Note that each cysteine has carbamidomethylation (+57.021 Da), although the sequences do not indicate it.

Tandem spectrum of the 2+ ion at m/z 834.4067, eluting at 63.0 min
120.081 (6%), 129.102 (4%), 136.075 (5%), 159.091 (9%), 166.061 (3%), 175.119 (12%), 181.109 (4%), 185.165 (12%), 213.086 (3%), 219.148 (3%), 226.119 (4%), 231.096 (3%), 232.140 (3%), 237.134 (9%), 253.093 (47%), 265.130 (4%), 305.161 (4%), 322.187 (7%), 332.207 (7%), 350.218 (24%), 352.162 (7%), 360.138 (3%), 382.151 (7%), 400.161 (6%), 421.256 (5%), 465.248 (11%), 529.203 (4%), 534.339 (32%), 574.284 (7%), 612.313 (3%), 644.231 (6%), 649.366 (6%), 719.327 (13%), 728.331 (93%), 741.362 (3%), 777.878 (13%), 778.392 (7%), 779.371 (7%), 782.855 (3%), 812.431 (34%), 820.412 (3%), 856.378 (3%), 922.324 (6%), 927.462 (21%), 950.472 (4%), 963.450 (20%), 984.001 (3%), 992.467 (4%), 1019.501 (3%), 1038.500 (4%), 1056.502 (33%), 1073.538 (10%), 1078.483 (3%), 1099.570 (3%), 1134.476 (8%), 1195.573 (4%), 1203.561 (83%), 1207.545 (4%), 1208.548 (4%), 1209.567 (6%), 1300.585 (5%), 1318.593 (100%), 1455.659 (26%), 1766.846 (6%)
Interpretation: IVHDFEDYDLVFR
P(correct): 0.99
Next best: none close
PTMs: none | Monoisotopic mass: 1666.7991 Da | Precursor error: -0.2 ppm | Explained intensity: 78% | Observed mass: 1666.799 Da
Peak annotations:
175.12 y1
322.19 y2
421.26 y3
534.34 y4
649.37 y5
812.43 y6
927.46 y7
1056.50 y8
1203.56 y9
1318.59 y10
1455.66 y11
728.33 y11^2
350.22 b3
465.25 b4
612.31 b5
741.36 b6
856.38 b7
1134.48 b9
305.16 y2-17
1038.50 y8-18
1300.59 y10-18
719.33 y11-18^2
332.21 b3-18
185.17 a2
237.13 int(VH)
253.09 int(HD)
352.16 int(VHD)
400.16 int(HDF)
529.20 int(HDFE)
120.08 imm F
136.08 imm Y

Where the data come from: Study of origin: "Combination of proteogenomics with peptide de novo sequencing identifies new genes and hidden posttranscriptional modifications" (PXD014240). The sample is from Sordaria macrospora. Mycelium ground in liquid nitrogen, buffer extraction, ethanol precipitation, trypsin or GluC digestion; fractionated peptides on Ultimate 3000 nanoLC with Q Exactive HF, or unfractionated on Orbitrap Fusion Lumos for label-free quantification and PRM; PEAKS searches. Conditions of this sample: strain: R19027 (wild type); genotype: wild type; genome: PRJNA391581; material: mycelium; time: 7 days; medium: BMM liquid medium; method: trypsin digestion, pH 8. Digestion was done with trypsin.